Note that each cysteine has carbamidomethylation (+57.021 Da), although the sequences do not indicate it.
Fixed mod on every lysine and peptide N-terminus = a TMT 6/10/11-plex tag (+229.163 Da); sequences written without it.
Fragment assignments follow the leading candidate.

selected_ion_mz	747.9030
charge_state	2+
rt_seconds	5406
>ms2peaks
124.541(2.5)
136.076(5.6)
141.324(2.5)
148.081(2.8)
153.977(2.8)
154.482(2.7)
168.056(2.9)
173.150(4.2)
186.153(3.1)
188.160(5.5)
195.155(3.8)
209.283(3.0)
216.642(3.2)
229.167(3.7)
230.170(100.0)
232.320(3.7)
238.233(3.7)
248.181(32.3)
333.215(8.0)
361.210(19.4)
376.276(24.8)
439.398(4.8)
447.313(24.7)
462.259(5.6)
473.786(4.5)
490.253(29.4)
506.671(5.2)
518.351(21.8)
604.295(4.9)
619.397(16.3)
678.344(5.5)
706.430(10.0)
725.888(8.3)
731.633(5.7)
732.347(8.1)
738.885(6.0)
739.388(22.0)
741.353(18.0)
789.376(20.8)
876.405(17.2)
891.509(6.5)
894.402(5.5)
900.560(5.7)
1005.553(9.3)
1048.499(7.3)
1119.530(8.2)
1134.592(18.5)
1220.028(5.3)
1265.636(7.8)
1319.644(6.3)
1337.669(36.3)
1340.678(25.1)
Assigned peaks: 376.276 -> y1+ +K; 447.313 -> y2+ +A; 518.351 -> y3+ +A; 619.397 -> y4+ +T; 706.430 -> y5+ +S; 891.509 -> y7+ +GQ; 1005.553 -> y8+ +N; 1134.592 -> y9+ +E; 361.210 -> b1+ +M; 490.253 -> b2+ +E; 604.295 -> b3+ +N; 789.376 -> b5+ +GQ; 876.405 -> b6+ +S; 1048.499 -> b8+ +TA; 1119.530 -> b9+ +A; 333.215 -> a1+; 462.259 -> a2+; 739.388 -> p-NH3++; 230.170 -> whole tag
Likeliest peptide: MENGQSTAAK
P(correct): 99%
PTMs: only the fixed ones; Intensity explained: 60%; Protein: Poly(U)-binding-splicing factor PUF60 (PUF60, Q9UHX1); Protein positions: 44-53

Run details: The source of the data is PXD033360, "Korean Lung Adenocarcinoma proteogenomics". Organism(s): Homo sapiens. Sample conditions: material: lung tissue; clinical group: never-smoker lung adenocarcinoma without EGFR or ALK alteration; extract: tryptic peptides, high-pH reversed-phase fraction, global proteome; fraction: 11. Protease: trypsin. Fragmentation was carried out by HCD, with Q Exactive as the instrument.